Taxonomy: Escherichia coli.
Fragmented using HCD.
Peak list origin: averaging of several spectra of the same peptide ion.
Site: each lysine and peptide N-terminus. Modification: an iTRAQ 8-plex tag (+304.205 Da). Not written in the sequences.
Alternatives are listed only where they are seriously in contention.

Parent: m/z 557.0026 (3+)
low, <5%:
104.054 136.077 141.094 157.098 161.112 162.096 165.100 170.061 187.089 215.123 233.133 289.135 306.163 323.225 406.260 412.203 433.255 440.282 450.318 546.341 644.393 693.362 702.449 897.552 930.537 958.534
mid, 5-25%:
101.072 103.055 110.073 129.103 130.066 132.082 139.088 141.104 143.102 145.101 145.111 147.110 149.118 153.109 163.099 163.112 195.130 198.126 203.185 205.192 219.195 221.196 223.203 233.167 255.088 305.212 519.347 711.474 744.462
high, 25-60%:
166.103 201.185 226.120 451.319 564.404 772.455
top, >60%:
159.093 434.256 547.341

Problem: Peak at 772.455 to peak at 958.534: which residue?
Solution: The gap is 186.079, which matches tryptophan (W), residue mass 186.079.

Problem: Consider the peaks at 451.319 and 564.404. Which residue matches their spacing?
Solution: The step is 113.085; leucine or isoleucine (L/I) has residue mass 113.084 and matches it.

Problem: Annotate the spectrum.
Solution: 101.072 Q immonium, 159.093 W immonium, 198.126 int PQ-CO, 226.120 int PQ, 305.212 whole tag, 406.260 a1, 412.203 int PQW, 434.256 b1, 451.319 y1, 519.347 a2, 547.341 b2, 564.404 y2, 644.393 b3, 711.474 y3, 744.462 a4, 772.455 b4, 897.552 y4, 930.537 a5, 958.534 b5

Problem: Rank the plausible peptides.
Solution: EIPQWFIK
Reliability: 0.99
Runners-up: none in contention

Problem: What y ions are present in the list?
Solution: y1, y2, y3 and y4.